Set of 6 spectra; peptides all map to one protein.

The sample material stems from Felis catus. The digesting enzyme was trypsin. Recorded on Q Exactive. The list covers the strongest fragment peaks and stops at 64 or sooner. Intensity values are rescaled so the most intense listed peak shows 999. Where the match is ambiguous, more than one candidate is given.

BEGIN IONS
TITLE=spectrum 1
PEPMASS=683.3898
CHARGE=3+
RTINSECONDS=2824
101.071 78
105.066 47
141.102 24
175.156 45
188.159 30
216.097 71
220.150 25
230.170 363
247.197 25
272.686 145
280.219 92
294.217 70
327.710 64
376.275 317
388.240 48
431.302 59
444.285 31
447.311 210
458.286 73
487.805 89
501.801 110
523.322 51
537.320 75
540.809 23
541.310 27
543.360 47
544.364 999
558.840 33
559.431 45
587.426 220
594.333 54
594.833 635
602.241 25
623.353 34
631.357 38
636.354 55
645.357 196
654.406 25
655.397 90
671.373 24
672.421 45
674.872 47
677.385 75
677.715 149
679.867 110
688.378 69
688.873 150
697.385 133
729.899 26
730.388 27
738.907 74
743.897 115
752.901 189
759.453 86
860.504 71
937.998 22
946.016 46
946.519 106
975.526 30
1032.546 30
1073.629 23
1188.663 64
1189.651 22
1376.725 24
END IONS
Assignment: [+229.1629]-K[+229.1629]PSGSSADTSQPAK[+229.1629] (99%)
Fragment annotation:
376.275	y1 +K[+229.1629]
447.311	y2 +A
544.364	y3 +P
272.686	y3 2+
672.421	y4 +Q
759.453	y5 +S
860.504	y6 +T
975.526	y7 +D
587.426	b1 +[+229.1629]-K[+229.1629]
294.217	b1 2+
458.286	b5 2+
501.801	b6 2+ +S
1073.629	b7 +A
537.320	b7 2+
1188.663	b8 +D
594.833	b8 2+
645.357	b9 2+ +T
688.873	b10 2+ +S
752.901	b11 2+ +Q
655.397	y4-NH3
636.354	b9-H2O 2+
679.867	b10-H2O 2+
743.897	b11-H2O 2+
559.431	a1
677.385	precursor-H2O 3+
677.715	precursor-NH3 3+
216.097	int. SQ
101.071	imm(Q)
230.170	tag ion

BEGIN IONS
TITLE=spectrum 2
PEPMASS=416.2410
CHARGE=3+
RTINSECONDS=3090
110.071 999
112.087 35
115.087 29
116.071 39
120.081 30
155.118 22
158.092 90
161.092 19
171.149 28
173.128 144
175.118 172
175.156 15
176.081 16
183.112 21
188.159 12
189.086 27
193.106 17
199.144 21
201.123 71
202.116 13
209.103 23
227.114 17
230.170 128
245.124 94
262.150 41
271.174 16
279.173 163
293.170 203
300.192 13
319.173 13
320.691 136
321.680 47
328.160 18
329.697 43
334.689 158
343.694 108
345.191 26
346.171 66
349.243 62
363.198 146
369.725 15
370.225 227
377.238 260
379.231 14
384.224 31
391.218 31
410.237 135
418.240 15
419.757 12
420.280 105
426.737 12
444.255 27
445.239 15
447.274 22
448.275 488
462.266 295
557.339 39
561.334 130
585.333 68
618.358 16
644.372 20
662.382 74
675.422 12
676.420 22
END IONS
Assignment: [+229.1629]-FAHTVVTSR (99%)
Fragment annotation:
175.118	y1 +R
262.150	y2 +S
363.198	y3 +T
462.266	y4 +V
561.334	y5 +V
662.382	y6 +T
377.238	b1 +[+229.1629]-F
448.275	b2 +A
585.333	b3 +H
293.170	b3 2+
343.694	b4 2+ +T
158.092	y1-NH3
245.124	y2-NH3
345.191	y3-H2O
346.171	y3-NH3
444.255	y4-H2O
445.239	y4-NH3
644.372	y6-H2O
391.218	y7-H2O 2+
426.737	y8-H2O 2+
334.689	b4-H2O 2+
384.224	b5-H2O 2+
349.243	a1
420.280	a2
557.339	a3
410.237	precursor-H2O 3+
161.092	int. TS-CO
171.149	int. VV-CO
173.128	int. TV-CO
183.112	int. TV-H2O
189.086	int. TS
199.144	int. VV
201.123	int. TV
209.103	int. AH
300.192	int. TVV
110.071	imm(H)
112.087	imm(R-NH3)
120.081	imm(F)
230.170	tag ion

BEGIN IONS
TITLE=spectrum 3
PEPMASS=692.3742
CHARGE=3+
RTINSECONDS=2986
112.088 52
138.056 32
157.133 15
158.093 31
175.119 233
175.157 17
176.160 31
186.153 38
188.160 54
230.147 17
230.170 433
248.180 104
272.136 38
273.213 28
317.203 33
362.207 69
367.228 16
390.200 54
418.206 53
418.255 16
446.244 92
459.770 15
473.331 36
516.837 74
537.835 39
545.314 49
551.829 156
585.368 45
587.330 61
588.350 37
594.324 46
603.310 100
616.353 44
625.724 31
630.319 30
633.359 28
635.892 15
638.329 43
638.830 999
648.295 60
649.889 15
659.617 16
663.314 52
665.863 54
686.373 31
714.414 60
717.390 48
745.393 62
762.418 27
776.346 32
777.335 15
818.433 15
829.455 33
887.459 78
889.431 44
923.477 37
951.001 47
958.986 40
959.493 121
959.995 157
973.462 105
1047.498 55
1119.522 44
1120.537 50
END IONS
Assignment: [+229.1629]-SEVAEK[+229.1629]PVETENER (99%)
Fragment annotation:
175.119	y1 +R
418.206	y3 +NE
648.295	y5 +TE
777.335	y6 +E
973.462	y8 +PV
665.863	y9 2+ +K[+229.1629]
317.203	b1 +[+229.1629]-S
446.244	b2 +E
545.314	b3 +V
616.353	b4 +A
745.393	b5 +E
551.829	b6 2+ +K[+229.1629]
649.889	b8 2+ +PV
714.414	b9 2+ +E
829.455	b11 2+ +TE
951.001	b13 2+ +NE
158.093	y1-NH3
418.255	a2
686.373	precursor-H2O 3+
112.088	imm(R-NH3)
230.170	tag ion

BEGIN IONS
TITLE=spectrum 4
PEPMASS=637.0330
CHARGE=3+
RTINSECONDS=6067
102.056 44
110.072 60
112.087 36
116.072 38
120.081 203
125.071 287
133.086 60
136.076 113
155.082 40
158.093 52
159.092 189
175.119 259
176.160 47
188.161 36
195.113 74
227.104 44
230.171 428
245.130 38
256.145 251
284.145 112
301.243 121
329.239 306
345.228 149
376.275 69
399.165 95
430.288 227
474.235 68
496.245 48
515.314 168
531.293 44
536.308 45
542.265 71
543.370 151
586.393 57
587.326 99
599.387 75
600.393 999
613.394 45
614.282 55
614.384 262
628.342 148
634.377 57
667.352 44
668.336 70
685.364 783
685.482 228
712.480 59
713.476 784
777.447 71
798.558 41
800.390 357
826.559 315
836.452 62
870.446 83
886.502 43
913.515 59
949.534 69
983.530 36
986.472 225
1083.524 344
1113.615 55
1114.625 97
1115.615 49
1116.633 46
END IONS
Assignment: [+229.1629]-VTIGLLPWDGPGEGLR (99%)
Fragment annotation:
175.119	y1 +R
345.228	y3 +GL
531.293	y5 +GE
628.342	y6 +P
685.364	y7 +G
800.390	y8 +D
986.472	y9 +W
1083.524	y10 +P
542.265	y10 2+
329.239	b1 +[+229.1629]-V
430.288	b2 +T
543.370	b3 +I
600.393	b4 +G
713.476	b5 +L
826.559	b6 +L
158.093	y1-NH3
667.352	y7-H2O
668.336	y7-NH3
301.243	a1
685.482	a5
155.082	int. GP
399.165	int. PWD
102.056	imm(E)
112.087	imm(R-NH3)
159.092	imm(W)
230.171	tag ion

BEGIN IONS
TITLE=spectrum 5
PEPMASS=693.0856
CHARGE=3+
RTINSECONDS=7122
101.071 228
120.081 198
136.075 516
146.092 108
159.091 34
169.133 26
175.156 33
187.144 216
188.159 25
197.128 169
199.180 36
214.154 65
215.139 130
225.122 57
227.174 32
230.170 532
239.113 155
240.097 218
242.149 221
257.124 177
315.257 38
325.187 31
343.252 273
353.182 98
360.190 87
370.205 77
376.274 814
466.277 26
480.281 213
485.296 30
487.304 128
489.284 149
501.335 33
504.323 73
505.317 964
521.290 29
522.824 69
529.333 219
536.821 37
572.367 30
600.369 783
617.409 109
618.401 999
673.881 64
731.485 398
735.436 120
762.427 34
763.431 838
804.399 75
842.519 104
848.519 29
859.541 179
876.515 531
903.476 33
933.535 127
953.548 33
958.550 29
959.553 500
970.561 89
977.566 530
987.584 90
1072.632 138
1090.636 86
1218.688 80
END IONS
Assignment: [+229.1629]-LWAYLTIQQLLEK[+229.1629] (99%)
Fragment annotation:
376.274	y1 +K[+229.1629]
505.317	y2 +E
618.401	y3 +L
731.485	y4 +L
859.541	y5 +Q
343.252	b1 +[+229.1629]-L
529.333	b2 +W
600.369	b3 +A
763.431	b4 +Y
876.515	b5 +L
977.566	b6 +T
1090.636	b7 +I
487.304	y2-H2O
842.519	y5-NH3
485.296	y6-H2O 2+
959.553	b6-H2O
1072.632	b7-H2O
315.257	a1
501.335	a2
735.436	a4
848.519	a5
187.144	int. LT-CO
197.128	int. LT-H2O
199.180	int. LL-CO
214.154	int. IQ-CO
215.139	int. LT
227.174	int. LL
242.149	int. IQ
257.124	int. QQ
370.205	int. IQQ
101.071	imm(Q)
136.075	imm(Y)
159.091	imm(W)
230.170	tag ion

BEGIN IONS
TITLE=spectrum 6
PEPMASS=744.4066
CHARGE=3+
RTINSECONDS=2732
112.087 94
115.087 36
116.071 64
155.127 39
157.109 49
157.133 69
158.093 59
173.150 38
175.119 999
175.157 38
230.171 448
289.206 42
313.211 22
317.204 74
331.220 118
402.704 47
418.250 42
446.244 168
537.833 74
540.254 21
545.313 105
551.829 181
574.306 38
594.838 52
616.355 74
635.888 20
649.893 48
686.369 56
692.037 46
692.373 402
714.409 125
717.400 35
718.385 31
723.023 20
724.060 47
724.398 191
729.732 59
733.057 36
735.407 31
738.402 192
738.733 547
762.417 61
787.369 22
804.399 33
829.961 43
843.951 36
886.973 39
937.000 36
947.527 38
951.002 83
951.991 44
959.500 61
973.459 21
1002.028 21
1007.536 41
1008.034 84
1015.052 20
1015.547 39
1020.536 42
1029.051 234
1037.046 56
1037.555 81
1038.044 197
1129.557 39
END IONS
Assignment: [+229.1629]-SEVAEK[+229.1629]PVETENERR (99%)
Fragment annotation:
175.119	y1 +R
331.220	y2 +R
574.306	y4 +NE
804.399	y6 +TE
402.704	y6 2+
1129.557	y9 +PVE
843.951	y12 2+ +AEK[+229.1629]
317.204	b1 +[+229.1629]-S
446.244	b2 +E
545.313	b3 +V
616.355	b4 +A
551.829	b6 2+ +EK[+229.1629]
649.893	b8 2+ +PV
714.409	b9 2+ +E
951.002	b13 2+
1029.051	b14 2+ +R
157.109	y1-H2O
158.093	y1-NH3
313.211	y2-H2O
787.369	y6-NH3
735.407	y10-NH3 2+
1020.536	b14-NH3 2+
289.206	a1
418.250	a2
738.402	precursor-H2O 3+
738.733	precursor-NH3 3+
112.087	imm(R-NH3)
230.171	tag ion

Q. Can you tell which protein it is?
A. Inter-alpha-trypsin inhibitor heavy chain 4 (ITIH4, A0ABI7XZM6).

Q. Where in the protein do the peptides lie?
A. FAHTVVTSR (103-111), LWAYLTIQQLLEK (601-613), SEVAEKPVETENER (656-669), SEVAEKPVETENERR (656-670), KPSGSSADTSQPAK (766-779), VTIGLLPWDGPGEGLR (901-916).

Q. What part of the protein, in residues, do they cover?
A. Sequence coverage is 7% (67 of 988 residues).